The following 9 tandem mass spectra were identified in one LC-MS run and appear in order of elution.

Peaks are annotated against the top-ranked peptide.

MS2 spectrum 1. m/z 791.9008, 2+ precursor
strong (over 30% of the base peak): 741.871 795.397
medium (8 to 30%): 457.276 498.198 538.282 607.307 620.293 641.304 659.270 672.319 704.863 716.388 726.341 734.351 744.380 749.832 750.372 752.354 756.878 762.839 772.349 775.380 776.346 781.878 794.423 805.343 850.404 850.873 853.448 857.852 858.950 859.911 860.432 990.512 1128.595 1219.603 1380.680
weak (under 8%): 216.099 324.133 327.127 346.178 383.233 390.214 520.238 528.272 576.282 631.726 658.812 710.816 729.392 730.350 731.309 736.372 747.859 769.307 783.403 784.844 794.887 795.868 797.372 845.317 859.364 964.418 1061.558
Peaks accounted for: y6 716.388; y7 +H 853.448; y8 +H 990.512; y9 +A 1061.558; y11 +SA 1219.603; b7 730.350; b3-H2O 346.178; parent-NH3++ 783.403
Peptide: SYLSAAHHAELVER, very likely
Measured neutral mass: 1581.787 Da

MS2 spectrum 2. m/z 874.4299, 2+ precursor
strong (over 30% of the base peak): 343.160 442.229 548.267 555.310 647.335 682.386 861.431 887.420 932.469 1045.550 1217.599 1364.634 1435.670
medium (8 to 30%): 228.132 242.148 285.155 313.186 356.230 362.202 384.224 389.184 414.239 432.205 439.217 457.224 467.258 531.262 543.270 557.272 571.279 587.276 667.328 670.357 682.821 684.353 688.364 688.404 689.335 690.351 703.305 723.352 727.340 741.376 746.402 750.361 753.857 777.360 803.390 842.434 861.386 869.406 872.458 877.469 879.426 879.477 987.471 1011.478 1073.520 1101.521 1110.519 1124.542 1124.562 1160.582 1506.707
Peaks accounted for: y3 +NTK 362.202; y5 +GE 548.267; y6 +V 647.335; y7 +V 746.402; y8 +D 861.431; y9 +A 932.469; y10 +L 1045.550; y11 +D 1160.582; y12 +G 1217.599; y13 +M[Oxidation] 1364.634; y13++ 682.821; y14 +A 1435.670; y15 +A 1506.707; y15++ 753.857; y16++ +V 803.390; b3 +AAV 242.148; b4 +A 313.186; b5 +A 384.224; b6 +M[Oxidation] 531.262; b8 +GD 703.305; b10 +LA 887.420; b12 +DV 1101.521; b6-CH4SO 467.258; a5 356.230; a12 1073.520; parent-CH4SO++ 842.434; int(VAAM[Oxidation]) 389.184
Peptide: AAVAAM[Oxidation]GDLADVVGENTK, near certain
Measured neutral mass: 1746.845 Da

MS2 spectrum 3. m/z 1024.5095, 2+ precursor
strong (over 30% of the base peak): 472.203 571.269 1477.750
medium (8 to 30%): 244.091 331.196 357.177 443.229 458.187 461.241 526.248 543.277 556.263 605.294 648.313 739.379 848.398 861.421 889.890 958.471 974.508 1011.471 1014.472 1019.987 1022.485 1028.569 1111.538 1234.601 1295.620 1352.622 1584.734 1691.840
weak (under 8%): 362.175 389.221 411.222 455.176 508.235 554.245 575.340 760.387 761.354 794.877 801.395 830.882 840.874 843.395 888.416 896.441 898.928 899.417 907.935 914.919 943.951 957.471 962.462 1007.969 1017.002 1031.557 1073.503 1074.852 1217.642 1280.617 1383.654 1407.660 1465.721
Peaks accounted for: y5 575.340; y11 1217.642; y13 +PY 1477.750; y13++ 739.379; y15 +DV 1691.840; b2 +NE 244.091; b3 +I 357.177; b4 +D 472.203; b5 +V 571.269; b9 1073.503; y17-H2O++ 958.471; b4-NH3 455.176; b5-NH3 554.245; a5 543.277
Peptide: NEIDVPYQNDTAISVLEK, very likely
Measured neutral mass: 2047.004 Da

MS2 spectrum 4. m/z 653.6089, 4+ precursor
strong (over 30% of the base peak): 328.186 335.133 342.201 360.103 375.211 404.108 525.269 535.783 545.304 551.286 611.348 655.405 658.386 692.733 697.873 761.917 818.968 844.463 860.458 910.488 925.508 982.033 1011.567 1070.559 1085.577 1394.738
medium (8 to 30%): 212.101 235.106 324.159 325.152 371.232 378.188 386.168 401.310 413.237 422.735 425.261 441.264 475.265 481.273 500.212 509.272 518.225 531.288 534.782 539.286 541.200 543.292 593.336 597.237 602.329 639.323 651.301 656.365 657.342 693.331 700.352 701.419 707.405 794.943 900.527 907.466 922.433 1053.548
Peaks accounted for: y6 707.405; y7 +H 844.463; y7++ 422.735; y9 +PE 1070.559; y9++ 535.783; y12 +PNL 1394.738; y12++ 697.873; y13++ +K 761.917; y16++ +DVL 925.508; y18+++ +LL 692.733; b5-H2O 518.225; int(LDV) 328.186; int(LLD) 342.201
Peptide: EATSFLLDVLKPNLPEHAFLQTK, very likely
Measured neutral mass: 2610.406 Da

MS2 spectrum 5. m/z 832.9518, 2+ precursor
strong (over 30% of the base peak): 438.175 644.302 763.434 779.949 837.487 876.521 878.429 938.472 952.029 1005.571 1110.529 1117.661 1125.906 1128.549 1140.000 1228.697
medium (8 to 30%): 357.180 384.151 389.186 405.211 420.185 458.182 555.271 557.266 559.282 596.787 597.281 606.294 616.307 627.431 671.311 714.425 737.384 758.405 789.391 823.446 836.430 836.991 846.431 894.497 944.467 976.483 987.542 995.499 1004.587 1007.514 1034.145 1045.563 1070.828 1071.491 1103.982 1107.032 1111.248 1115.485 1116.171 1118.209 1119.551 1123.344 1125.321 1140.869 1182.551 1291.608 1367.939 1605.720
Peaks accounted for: y6 763.434; y7 +L 876.521; y8 +Q 1004.587; y9 +I 1117.661; b4 420.185; b7 +QIQ 789.391; y8-NH3 987.542; y10-NH3 1228.697; b6-NH3 644.302
Peptide: SGFQQIQLDIQFLK, very likely
Measured neutral mass: 1663.889 Da

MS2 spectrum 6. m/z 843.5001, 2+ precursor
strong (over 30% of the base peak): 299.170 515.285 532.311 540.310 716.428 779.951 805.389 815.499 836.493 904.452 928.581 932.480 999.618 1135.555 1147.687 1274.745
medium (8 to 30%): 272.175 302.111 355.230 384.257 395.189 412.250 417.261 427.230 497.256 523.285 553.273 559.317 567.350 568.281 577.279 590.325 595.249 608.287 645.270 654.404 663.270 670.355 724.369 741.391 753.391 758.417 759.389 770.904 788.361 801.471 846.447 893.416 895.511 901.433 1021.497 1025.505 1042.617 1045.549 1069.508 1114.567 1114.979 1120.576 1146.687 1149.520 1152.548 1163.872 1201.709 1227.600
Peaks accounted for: y5 532.311; y7 +AI 716.428; y8 +V 815.499; y9 +I 928.581; y10 +A 999.618; y11 +F 1146.687; y12 +Q 1274.745; b3 +IAN 299.170; b4 +I 412.250; b5 +Q 540.310; b7 +FA 758.417; y5-NH3 515.285; b5-NH3 523.285; b6-NH3 670.355; b7-NH3 741.391; a4 384.257; int(AIVA) 355.230; int(ANIQ) 427.230
Peptide: IANIQFAIVAINALSK, near certain
Measured neutral mass: 1684.986 Da

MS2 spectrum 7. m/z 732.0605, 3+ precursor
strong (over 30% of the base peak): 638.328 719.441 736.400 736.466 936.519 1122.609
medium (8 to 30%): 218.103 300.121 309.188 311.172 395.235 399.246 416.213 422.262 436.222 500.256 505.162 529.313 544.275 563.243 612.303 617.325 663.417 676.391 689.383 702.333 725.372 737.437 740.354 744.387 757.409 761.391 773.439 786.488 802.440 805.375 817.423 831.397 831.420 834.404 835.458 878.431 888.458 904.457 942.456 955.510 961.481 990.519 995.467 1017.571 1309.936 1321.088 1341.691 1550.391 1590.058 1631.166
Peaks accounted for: y6 736.400; y7 +V 835.458; y8 +T 936.519; y10 +SV 1122.609; b5 416.213; b9 831.420; y9-H2O 1017.571; b4-H2O 311.172; b10-NH3 942.456; b14-H2O 1341.691
Peptide: GASISSSLQQISVTVVTDFVR, very likely
Measured neutral mass: 2193.160 Da

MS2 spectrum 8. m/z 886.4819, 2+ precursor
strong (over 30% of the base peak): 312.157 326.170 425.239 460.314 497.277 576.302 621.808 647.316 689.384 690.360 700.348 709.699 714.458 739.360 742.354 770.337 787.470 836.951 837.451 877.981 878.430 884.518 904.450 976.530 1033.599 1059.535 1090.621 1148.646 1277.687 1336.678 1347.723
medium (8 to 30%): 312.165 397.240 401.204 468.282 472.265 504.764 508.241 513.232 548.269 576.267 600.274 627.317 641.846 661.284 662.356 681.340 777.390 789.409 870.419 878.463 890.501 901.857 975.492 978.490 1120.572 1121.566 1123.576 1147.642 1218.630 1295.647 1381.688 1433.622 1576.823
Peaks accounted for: y4 460.314; y8 787.470; y10 +FV 1033.599; y11 +N 1147.642; y13 +AE 1347.723; y16++ +PDL 836.951; b3 +VPD 312.157; b4 +L 425.239; b7 +AEN 739.360; b13-NH3 1295.647; b14-H2O 1381.688; parent-NH3++ 877.981; int(PDL) 326.170; y16++ isotope 837.451
Peptide: VPDLAENFVNAAASLLK, very likely
Measured neutral mass: 1770.949 Da

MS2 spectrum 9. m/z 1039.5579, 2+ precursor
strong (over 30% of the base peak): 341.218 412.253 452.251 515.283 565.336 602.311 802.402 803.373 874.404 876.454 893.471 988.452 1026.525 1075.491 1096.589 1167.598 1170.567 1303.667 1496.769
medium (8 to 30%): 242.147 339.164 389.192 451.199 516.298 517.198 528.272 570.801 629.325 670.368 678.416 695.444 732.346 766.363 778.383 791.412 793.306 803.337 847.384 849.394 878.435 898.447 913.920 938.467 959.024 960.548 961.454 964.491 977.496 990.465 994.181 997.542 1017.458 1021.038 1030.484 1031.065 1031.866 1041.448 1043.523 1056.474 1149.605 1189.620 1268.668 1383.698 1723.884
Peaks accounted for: y9 1167.598; y12 +LSE 1496.769; y15 +GGL 1723.884; b2 +QL 242.147; b4 +LG 412.253; b7 +GLL 695.444; y9-H2O 1149.605; b5-NH3 452.251; b6-NH3 565.336; b7-NH3 678.416
Peptide: QLLGGLLSELTYFEEPIR, very likely
Measured neutral mass: 2077.101 Da

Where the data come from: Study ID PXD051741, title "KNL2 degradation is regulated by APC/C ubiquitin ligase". The biological material was derived from Arabidopsis thaliana. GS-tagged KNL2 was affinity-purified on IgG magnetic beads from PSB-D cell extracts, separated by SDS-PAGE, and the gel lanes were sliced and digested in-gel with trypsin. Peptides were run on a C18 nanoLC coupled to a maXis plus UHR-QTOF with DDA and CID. Protease used: trypsin. Source instrument: maXis.